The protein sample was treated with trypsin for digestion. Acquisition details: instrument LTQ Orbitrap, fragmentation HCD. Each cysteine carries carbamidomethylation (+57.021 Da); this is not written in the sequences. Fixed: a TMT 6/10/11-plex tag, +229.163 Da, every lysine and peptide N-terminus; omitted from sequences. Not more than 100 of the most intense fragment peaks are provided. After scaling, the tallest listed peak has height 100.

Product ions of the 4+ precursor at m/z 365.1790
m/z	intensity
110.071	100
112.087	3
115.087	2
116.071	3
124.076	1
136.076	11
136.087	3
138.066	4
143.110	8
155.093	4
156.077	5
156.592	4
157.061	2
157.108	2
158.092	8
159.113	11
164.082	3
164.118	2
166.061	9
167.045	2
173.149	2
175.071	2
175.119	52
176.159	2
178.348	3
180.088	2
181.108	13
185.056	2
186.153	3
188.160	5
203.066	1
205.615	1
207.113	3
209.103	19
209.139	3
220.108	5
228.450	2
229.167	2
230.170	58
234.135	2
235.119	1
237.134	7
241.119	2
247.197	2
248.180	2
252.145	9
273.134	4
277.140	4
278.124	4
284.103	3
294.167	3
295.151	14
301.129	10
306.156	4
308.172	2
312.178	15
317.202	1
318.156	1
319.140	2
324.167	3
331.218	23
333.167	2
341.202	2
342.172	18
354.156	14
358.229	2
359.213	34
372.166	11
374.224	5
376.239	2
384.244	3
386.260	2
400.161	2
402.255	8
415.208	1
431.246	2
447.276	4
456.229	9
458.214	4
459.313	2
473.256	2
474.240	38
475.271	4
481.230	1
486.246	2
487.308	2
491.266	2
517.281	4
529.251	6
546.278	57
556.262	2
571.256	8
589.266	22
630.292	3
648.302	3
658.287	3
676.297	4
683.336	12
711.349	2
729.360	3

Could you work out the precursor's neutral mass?
1456.687 Da, where the mass equals 4 times (m/z − 1.00728).

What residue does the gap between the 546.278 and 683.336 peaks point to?
Delta = 137.058; match: histidine (H) (residue mass 137.059).

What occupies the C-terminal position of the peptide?
Arginine, symbol R.

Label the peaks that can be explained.
* 175.119 = y1 +R
* 312.178 = y2 +H
* 156.592 = y2++
* 546.278 = y4 +AY
* 683.336 = y5 +H
* 342.172 = y5++
* 228.450 = y5+++
* 359.213 = b1 +E
* 474.240 = b2 +D
* 589.266 = b3 +D
* 676.297 = b4 +S
* 157.108 = y1-H2O
* 158.092 = y1-NH3
* 294.167 = y2-H2O
* 295.151 = y2-NH3
* 458.214 = y3-NH3
* 529.251 = y4-NH3
* 456.229 = b2-H2O
* 571.256 = b3-H2O
* 658.287 = b4-H2O
* 331.218 = a1
* 648.302 = a4
* 175.071 = int DS-CO
* 181.108 = int HA-CO
* 185.056 = int DS-H2O
* 203.066 = int DS
* 209.103 = int HA
* 209.139 = int VH-CO
* 237.134 = int VH
* 273.134 = int YH-CO
* 301.129 = int YH
* 306.156 = int SVH-H2O
* 308.172 = int VHA
* 324.167 = int SVH
* 372.166 = int HAY
* 110.071 = H immonium
* 112.087 = R-NH3 immonium
* 136.076 = Y immonium
* 230.170 = intact tag

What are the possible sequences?
EDDSVHAYHR
Estimated confidence: 0.99